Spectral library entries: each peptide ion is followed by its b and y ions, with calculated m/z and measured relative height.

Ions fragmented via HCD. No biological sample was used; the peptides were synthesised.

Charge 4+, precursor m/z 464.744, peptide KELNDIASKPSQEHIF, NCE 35
<peaks>
* ion 166.086: 0.156 = y1+
* ion 243.140: 0.029 = b4++
* ion 258.145: 0.050 = b2+
* ion 279.170: 0.078 = y2+
* ion 300.653: 0.045 = b5++
* ion 371.229: 0.128 = b3+
* ion 395.215: 0.004 = b11+++
* ion 416.229: 0.089 = y3+
* ion 429.211: 0.072 = y7++
* ion 485.272: 0.071 = b4+
* ion 493.259: 0.096 = y8++
* ion 536.775: 0.066 = y9++
* ion 545.272: 0.027 = y4+
* ion 564.297: 0.025 = b15+++
* ion 572.293: 0.329 = y10++
* ion 600.299: 1.000 = b5+
* ion 628.835: 0.011 = y11++
* ion 673.330: 0.014 = y5+
* ion 713.383: 0.023 = b6+
* ion 760.362: 0.032 = y6+
* ion 857.415: 0.369 = y7+
* ion 985.510: 0.010 = y8+
* ion 1072.542: 0.005 = y9+
</peaks>

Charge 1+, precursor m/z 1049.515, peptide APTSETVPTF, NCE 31
<peaks>
* ion 169.097: 0.057 = b2+
* ion 267.134: 0.025 = y2+
* ion 270.145: 0.100 = b3+
* ion 357.177: 0.063 = b4+
* ion 364.187: 0.461 = y3+
* ion 463.255: 0.107 = y4+
* ion 486.219: 0.309 = b5+
* ion 564.303: 0.013 = y5+
* ion 587.267: 0.392 = b6+
* ion 686.336: 1.000 = b7+
* ion 783.388: 0.022 = b8+
* ion 884.436: 0.025 = b9+
</peaks>

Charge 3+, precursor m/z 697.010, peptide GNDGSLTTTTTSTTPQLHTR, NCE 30
<peaks>
* ion 172.072: 0.031 = b2+
* ion 175.119: 0.097 = y1+
* ion 207.116: 0.060 = y3++
* ion 276.167: 0.110 = y2+
* ion 287.099: 0.086 = b3+
* ion 376.214: 0.390 = y6++
* ion 413.226: 0.153 = y3+
* ion 426.738: 0.062 = y7++
* ion 520.778: 0.065 = y9++
* ion 526.310: 0.081 = y4+
* ion 621.826: 0.102 = y11++
* ion 654.368: 0.074 = y5+
* ion 672.349: 0.143 = y12++
* ion 722.873: 0.191 = y13++
* ion 751.421: 1.000 = y6+
* ion 852.469: 0.236 = y7+
* ion 953.516: 0.152 = y8+
* ion 1040.548: 0.218 = y9+
* ion 1141.596: 0.171 = y10+
* ion 1242.644: 0.102 = y11+
* ion 1343.691: 0.061 = y12+
</peaks>

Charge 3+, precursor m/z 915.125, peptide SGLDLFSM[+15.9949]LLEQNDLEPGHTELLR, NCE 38
<peaks>
* ion 145.061: 0.043 = b2+
* ion 175.119: 0.154 = y1+
* ion 258.145: 0.106 = b3+
* ion 288.203: 0.053 = y2+
* ion 373.172: 0.310 = b4+
* ion 384.722: 0.050 = y6++
* ion 401.287: 0.070 = y3+
* ion 413.233: 0.019 = y7++
* ion 461.759: 0.101 = y8++
* ion 486.256: 0.073 = b5+
* ion 526.280: 0.026 = y9++
* ion 530.330: 0.048 = y4+
* ion 631.377: 0.124 = y5+
* ion 768.436: 0.044 = y6+
* ion 825.458: 0.083 = y7+
* ion 882.450: 0.024 = y15++
* ion 922.510: 1.000 = y8+
* ion 980.476: 0.021 = b9+
* ion 1051.553: 0.126 = y9+
* ion 1164.637: 0.124 = y10+
* ion 1279.664: 0.073 = y11+
* ion 1393.707: 0.100 = y12+
* ion 1521.766: 0.067 = y13+
* ion 1650.808: 0.052 = y14+
</peaks>

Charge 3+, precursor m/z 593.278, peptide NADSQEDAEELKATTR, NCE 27
<peaks>
* ion 175.119: 0.013 = y1+
* ion 186.087: 0.372 = b2+
* ion 276.167: 0.013 = y2+
* ion 288.677: 0.009 = y5++
* ion 301.114: 0.071 = b3+
* ion 345.219: 0.017 = y6++
* ion 377.214: 0.032 = y3+
* ion 388.146: 0.034 = b4+
* ion 409.740: 0.018 = y7++
* ion 448.251: 0.081 = y4+
* ion 474.261: 0.018 = y8++
* ion 509.780: 0.064 = y9++
* ion 516.205: 0.007 = b5+
* ion 567.293: 0.150 = y10++
* ion 576.346: 0.034 = y5+
* ion 631.815: 0.293 = y11++
* ion 645.247: 0.005 = b6+
* ion 689.430: 0.028 = y6+
* ion 695.844: 0.146 = y12++
* ion 739.360: 0.476 = y13++
* ion 760.274: 0.003 = b7+
* ion 796.874: 1.000 = y14++
* ion 802.358: 0.004 = b15++
* ion 818.473: 0.023 = y7+
* ion 832.392: 0.089 = y15++
* ion 947.516: 0.017 = y8+
* ion 960.354: 0.002 = b9+
* ion 1018.553: 0.018 = y9+
* ion 1133.580: 0.020 = y10+
* ion 1262.622: 0.014 = y11+
</peaks>

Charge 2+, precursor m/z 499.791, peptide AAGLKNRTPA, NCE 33
<peaks>
* ion 143.081: 0.108 = b2+
* ion 187.108: 0.368 = y2+
* ion 200.103: 0.209 = b3+
* ion 343.701: 0.081 = y6++
* ion 356.217: 0.119 = b7++
* ion 400.243: 0.112 = y7++
* ion 406.741: 0.169 = b8++
* ion 428.754: 0.333 = y8++
* ion 455.267: 0.357 = b9++
* ion 464.272: 1.000 = y9++
* ion 558.299: 0.461 = y5+
* ion 686.394: 0.390 = y6+
* ion 812.474: 0.217 = b8+
* ion 856.500: 0.208 = y8+
</peaks>